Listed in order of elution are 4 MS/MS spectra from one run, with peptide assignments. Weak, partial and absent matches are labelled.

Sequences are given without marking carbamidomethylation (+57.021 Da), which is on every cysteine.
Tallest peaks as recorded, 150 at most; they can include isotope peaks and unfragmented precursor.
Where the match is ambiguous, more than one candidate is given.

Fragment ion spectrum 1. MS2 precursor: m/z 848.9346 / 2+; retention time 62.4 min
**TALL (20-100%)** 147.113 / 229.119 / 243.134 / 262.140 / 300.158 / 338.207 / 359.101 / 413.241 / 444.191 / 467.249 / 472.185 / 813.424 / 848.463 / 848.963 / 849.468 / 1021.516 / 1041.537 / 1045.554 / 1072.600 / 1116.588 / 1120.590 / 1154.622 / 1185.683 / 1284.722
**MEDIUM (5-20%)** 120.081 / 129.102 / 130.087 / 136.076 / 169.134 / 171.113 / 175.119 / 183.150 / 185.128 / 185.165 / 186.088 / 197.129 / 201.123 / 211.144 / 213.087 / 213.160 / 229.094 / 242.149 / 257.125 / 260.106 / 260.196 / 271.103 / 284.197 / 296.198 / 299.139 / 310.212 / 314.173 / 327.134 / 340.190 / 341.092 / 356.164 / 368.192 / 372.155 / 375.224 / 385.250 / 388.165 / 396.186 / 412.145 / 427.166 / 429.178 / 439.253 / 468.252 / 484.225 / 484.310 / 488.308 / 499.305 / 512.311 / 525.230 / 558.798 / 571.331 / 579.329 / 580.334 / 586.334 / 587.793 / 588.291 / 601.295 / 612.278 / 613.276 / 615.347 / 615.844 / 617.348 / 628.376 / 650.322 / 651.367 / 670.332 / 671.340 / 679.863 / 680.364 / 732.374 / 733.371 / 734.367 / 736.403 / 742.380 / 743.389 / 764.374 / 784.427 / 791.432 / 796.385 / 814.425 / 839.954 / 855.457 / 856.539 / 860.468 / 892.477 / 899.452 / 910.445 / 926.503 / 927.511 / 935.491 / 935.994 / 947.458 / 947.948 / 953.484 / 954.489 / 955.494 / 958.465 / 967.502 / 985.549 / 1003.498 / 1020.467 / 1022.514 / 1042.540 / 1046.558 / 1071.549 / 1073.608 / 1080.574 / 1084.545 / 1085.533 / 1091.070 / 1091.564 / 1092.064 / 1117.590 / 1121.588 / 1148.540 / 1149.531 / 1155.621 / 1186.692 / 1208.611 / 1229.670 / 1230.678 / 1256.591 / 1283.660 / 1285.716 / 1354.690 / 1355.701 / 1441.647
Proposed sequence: IGGN[+0.9840]AEIDIAYQYLR (low, 55%); alternatively IGGNAEIDIAYQYLR via the M+1 peak (very low, 35%)
Annotation, taking the likeliest candidate:
m/z 1041.537: y8
m/z 813.424: y6
m/z 1154.622: y9
m/z 136.076: imm. Y
m/z 926.503: y7
m/z 1042.540: y8 13C
m/z 1283.660: y10
m/z 1155.621: y9 13C
m/z 742.380: y5
m/z 175.119: y1
m/z 927.511: y7 13C
m/z 525.230: b6-H2O
m/z 814.425: y6 13C
m/z 1354.690: y11
m/z 796.385: y6-NH3
m/z 171.113: b2
m/z 743.389: y5 13C
m/z 1355.701: y11 13C
m/z 396.186: b5-H2O
m/z 579.329: y4

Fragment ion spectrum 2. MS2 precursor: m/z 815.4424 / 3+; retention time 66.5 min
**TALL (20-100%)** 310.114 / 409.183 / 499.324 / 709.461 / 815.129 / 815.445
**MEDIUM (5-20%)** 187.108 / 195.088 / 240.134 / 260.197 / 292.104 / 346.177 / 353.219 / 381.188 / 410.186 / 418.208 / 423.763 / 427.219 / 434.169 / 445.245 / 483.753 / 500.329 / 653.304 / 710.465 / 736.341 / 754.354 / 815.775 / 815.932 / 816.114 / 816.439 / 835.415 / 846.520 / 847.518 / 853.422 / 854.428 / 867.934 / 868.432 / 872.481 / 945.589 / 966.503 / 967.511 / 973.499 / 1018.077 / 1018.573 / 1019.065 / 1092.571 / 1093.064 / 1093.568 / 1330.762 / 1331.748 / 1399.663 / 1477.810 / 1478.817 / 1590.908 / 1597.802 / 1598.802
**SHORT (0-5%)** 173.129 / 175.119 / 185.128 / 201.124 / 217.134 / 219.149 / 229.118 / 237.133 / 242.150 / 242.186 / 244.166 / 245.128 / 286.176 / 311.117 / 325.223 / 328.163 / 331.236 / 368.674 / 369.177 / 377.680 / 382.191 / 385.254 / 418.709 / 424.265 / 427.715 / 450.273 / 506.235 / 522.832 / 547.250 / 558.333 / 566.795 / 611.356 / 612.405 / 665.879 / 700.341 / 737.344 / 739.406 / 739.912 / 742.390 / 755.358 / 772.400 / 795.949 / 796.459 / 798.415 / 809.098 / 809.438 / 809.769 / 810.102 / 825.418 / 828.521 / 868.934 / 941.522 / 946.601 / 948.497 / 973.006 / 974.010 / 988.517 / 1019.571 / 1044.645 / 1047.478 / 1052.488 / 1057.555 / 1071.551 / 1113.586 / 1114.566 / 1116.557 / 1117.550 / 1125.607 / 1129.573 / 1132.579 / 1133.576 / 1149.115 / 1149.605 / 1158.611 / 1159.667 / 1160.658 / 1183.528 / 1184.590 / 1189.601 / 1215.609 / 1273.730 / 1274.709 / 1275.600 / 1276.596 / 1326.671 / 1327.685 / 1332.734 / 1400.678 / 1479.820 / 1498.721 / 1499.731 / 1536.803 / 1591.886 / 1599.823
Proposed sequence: HGDVPFTVLFGNDVVHPIPAAIK via the M+1 peak (high, 99%)
Annotation:
m/z 409.183: b4
m/z 709.461: y7
m/z 499.324: y5
m/z 310.114: b3
m/z 853.422: b8
m/z 846.520: y8
m/z 381.188: a4
m/z 1018.573: y19++ 13C
m/z 195.088: b2
m/z 966.503: b9
m/z 710.465: y7 13C
m/z 418.208: b8-H2O++
m/z 1477.810: y14
m/z 1330.762: y13
m/z 423.763: y8++
m/z 1018.077: y19++
m/z 1093.064: b21++ 13C
m/z 754.354: b7
m/z 1478.817: y14 13C
m/z 945.589: y9
m/z 736.341: b7-H2O
m/z 260.197: y2
m/z 1597.802: b15
m/z 1598.802: b15 13C
m/z 973.499: b18++ 13C
m/z 410.186: b4 13C
m/z 1399.663: b13
m/z 1092.571: b21++
m/z 854.428: b8 13C
m/z 240.134: internal PAA
m/z 346.177: internal PFT
m/z 653.304: b6
m/z 967.511: b9 13C
m/z 434.169: internal FGND
m/z 500.329: y5 13C
m/z 847.518: y8 13C
m/z 868.432: b16++ 13C
m/z 483.753: b9++
m/z 427.219: b8++
m/z 353.219: internal IPAA
m/z 1093.568: b21++ 13C2
m/z 445.245: internal VPFT
m/z 867.934: b16++
m/z 835.415: b8-H2O
m/z 1590.908: y15
m/z 292.104: b3-H2O
m/z 973.006: b18++
m/z 809.438: p-NH3+++
m/z 755.358: b7 13C
m/z 245.128: internal PF
m/z 450.273: internal PIPAA
m/z 946.601: y9 13C
m/z 201.124: internal TV
m/z 1113.586: b10
m/z 795.949: y15++
m/z 809.769: p-NH3+++ 13C
m/z 1400.678: b13 13C
m/z 1498.721: b14
m/z 331.236: y3
m/z 368.674: b7-H2O++
m/z 739.406: y14++
m/z 217.134: internal PF-CO
m/z 418.709: b8-H2O++ 13C
m/z 1499.731: b14 13C
m/z 424.265: y8++ 13C
m/z 868.934: b16++ 13C2
m/z 1479.820: y14 13C2
m/z 700.341: b13++
m/z 173.129: internal TV-CO
m/z 1273.730: y12
m/z 737.344: b7-H2O 13C
m/z 185.128: internal AI
m/z 739.912: y14++ 13C
m/z 382.191: a4 13C
m/z 810.102: p-NH3+++ 13C2
m/z 311.117: b3 13C
m/z 665.879: y13++
m/z 522.832: y10++
m/z 1044.645: y10
m/z 948.497: b9-H2O
m/z 377.680: b7++
m/z 1159.667: y11
m/z 612.405: y6
m/z 369.177: internal GDVP
m/z 237.133: internal VH
m/z 1149.115: b22++
m/z 809.098: p-H2O+++
m/z 506.235: b5
m/z 242.186: y2-H2O

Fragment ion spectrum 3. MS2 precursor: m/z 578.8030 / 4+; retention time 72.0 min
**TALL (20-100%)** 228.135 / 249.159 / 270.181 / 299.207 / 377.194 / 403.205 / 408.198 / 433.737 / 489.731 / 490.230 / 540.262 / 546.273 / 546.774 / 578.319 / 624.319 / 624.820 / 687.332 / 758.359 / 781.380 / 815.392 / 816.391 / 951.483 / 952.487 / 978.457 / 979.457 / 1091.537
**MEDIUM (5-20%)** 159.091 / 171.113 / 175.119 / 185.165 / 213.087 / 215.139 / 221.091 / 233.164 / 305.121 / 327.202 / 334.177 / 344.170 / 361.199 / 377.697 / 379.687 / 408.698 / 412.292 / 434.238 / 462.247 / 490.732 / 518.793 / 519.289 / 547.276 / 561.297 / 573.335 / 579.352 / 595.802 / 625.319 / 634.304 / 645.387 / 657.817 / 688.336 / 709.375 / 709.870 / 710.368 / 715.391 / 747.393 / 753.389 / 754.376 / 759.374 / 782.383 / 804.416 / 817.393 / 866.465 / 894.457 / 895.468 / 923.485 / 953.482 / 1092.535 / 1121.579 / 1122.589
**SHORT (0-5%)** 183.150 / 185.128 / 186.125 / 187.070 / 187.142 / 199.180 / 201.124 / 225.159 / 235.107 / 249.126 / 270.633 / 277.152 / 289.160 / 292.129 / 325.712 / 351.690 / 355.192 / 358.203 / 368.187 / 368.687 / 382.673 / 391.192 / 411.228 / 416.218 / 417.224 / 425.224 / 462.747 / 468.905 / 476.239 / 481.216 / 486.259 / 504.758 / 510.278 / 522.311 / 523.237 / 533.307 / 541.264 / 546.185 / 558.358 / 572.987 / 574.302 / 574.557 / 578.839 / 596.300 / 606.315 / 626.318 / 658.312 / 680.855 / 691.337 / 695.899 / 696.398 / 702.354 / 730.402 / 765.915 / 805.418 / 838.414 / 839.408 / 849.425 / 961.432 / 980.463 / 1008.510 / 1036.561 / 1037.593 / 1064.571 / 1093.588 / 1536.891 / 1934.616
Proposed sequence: FGRWSFLGLGVLYGAFHNNR via the M+1 peak (high, 99%)
Annotation:
m/z 815.392: y7
m/z 951.483: b8
m/z 489.731: y8++
m/z 546.273: y9++
m/z 978.457: y8
m/z 624.319: y11++
m/z 781.380: b6
m/z 546.774: y9++ 13C
m/z 624.820: y11++ 13C
m/z 687.332: y5
m/z 816.391: y7 13C
m/z 490.230: y8++ 13C
m/z 952.487: b8 13C
m/z 408.198: y7++
m/z 540.262: y4
m/z 1091.537: y9
m/z 979.457: y8 13C
m/z 270.181: internal LGV
m/z 249.159: internal LY-CO
m/z 758.359: y6
m/z 403.205: y3
m/z 228.135: internal GLG
m/z 782.383: b6 13C
m/z 709.375: y13++
m/z 1121.579: b10
m/z 327.202: internal GLGV
m/z 1092.535: y9 13C
m/z 634.304: b5
m/z 688.336: y5 13C
m/z 171.113: internal LG
m/z 894.457: b7
m/z 175.119: y1
m/z 408.698: y7++ 13C
m/z 490.732: y8++ 13C2
m/z 923.485: a8
m/z 159.091: imm. W
m/z 561.297: b10++
m/z 344.170: y5++
m/z 1122.589: b10 13C
m/z 379.687: y6++
m/z 804.416: b15-NH3++
m/z 866.465: a7
m/z 595.802: y10++
m/z 221.091: internal YG
m/z 895.468: b7 13C
m/z 361.199: b3
m/z 817.393: y7 13C2
m/z 625.319: y11++ 13C2
m/z 547.276: y9++ 13C2
m/z 334.177: internal LYG
m/z 953.482: b8 13C2
m/z 292.129: internal YGA
m/z 541.264: y4 13C
m/z 680.855: y12++
m/z 980.463: y8 13C2
m/z 391.192: b6++
m/z 596.300: y10++ 13C
m/z 1093.588: a10
m/z 523.237: y4-NH3
m/z 765.915: y14++
m/z 1064.571: b9
m/z 481.216: y8-NH3++
m/z 270.633: y4++
m/z 574.557: p-NH3++++ 13C
m/z 606.315: a5
m/z 289.160: y2
m/z 277.152: internal LY
m/z 961.432: y8-NH3
m/z 235.107: internal SF
m/z 382.673: b6-NH3++
m/z 476.239: b8++
m/z 574.302: p-NH3++++

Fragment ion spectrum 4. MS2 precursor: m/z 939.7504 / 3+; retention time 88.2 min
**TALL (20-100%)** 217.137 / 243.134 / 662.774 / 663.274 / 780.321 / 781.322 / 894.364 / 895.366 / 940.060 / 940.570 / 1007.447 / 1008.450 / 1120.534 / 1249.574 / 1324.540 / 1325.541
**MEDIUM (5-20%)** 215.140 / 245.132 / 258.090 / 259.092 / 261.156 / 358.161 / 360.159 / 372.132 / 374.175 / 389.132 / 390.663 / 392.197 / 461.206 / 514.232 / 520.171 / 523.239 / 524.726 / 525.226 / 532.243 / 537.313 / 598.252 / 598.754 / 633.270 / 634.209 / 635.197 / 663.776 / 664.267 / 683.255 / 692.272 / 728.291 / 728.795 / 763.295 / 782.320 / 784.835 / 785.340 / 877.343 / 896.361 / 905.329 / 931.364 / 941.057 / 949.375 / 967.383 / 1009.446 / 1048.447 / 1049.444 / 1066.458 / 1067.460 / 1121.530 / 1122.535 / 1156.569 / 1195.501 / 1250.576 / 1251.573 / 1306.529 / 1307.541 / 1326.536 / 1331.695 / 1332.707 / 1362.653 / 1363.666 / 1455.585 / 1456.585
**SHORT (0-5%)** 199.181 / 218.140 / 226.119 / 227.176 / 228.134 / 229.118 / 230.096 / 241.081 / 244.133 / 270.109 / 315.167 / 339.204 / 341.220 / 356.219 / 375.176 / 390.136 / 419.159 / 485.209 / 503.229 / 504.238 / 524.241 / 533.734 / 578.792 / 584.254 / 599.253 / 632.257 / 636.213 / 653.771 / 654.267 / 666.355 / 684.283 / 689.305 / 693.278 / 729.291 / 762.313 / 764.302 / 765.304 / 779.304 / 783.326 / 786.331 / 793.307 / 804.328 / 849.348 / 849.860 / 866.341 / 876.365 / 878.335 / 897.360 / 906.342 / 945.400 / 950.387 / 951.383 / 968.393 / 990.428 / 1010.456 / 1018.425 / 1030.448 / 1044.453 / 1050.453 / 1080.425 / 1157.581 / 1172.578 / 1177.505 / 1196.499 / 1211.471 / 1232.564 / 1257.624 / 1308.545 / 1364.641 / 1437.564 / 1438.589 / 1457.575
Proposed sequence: MIDTACSSTVEEMLELLNPCMMNK (high, 99%)
Annotation:
m/z 780.321: y6
m/z 894.364: y7
m/z 1007.447: y8
m/z 781.322: y6 13C
m/z 895.366: y7 13C
m/z 217.137: a2
m/z 1324.540: b12
m/z 1008.450: y8 13C
m/z 243.134: internal LE
m/z 1249.574: y10
m/z 1120.534: y9
m/z 1325.541: b12 13C
m/z 261.156: y2
m/z 782.320: y6 13C2
m/z 259.092: internal EE
m/z 896.361: y7 13C2
m/z 392.197: y3
m/z 245.132: b2
m/z 523.239: y4
m/z 389.132: internal PCM
m/z 1250.576: y10 13C
m/z 1121.530: y9 13C
m/z 692.272: b6
m/z 258.090: internal PC
m/z 1009.446: y8 13C2
m/z 1455.585: b13
m/z 763.295: y6-NH3
m/z 1195.501: b11
m/z 1326.536: b12 13C2
m/z 374.175: internal EML
m/z 1048.447: b10-H2O
m/z 532.243: b5
m/z 1066.458: b10
m/z 1362.653: y11
m/z 360.159: b3
m/z 877.343: y7-NH3
m/z 520.171: internal PCMM
m/z 461.206: b4
m/z 1456.585: b13 13C
m/z 949.375: b9-H2O
m/z 372.132: internal NPC
m/z 1306.529: b12-H2O
m/z 390.663: y6++
m/z 1049.444: b10-H2O 13C
m/z 514.232: b5-H2O
m/z 1251.573: y10 13C2
m/z 215.140: internal LE-CO
m/z 1363.666: y11 13C
m/z 1122.535: y9 13C2
m/z 1307.541: b12-H2O 13C
m/z 967.383: b9
m/z 1067.460: b10 13C
m/z 358.161: internal VEE
m/z 228.134: internal LN
m/z 390.136: internal EEM
m/z 1196.499: b11 13C
m/z 244.133: y2-NH3
m/z 764.302: y6-NH3 13C
m/z 1437.564: b13-H2O
m/z 693.278: b6 13C
m/z 897.360: y7 13C3
m/z 866.341: b8
m/z 779.304: b7
m/z 341.220: internal LLN
m/z 356.219: internal LEL
m/z 229.118: internal ID
m/z 241.081: internal EE-H2O
m/z 783.326: y6 13C3
m/z 765.304: y6-NH3 13C2
m/z 990.428: y8-NH3
m/z 1010.456: y8 13C3
m/z 230.096: internal PC-CO
m/z 218.140: a2 13C
m/z 968.393: b9 13C
m/z 1308.545: b12-H2O 13C2
m/z 1050.453: b10-H2O 13C2
m/z 524.241: y4 13C
m/z 199.181: internal LL-CO
m/z 1232.564: y10-NH3
m/z 227.176: internal LL
m/z 375.176: internal EML 13C

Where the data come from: Derived from Psylliodes chrysocephalus. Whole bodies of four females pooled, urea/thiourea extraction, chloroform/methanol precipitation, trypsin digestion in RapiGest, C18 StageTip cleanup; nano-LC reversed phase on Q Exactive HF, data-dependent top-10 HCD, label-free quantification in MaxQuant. Experimental condition: material: whole body, adult females (pool of 4). The peptides come from proteins digested with trypsin. MS2 fragmentation method: HCD.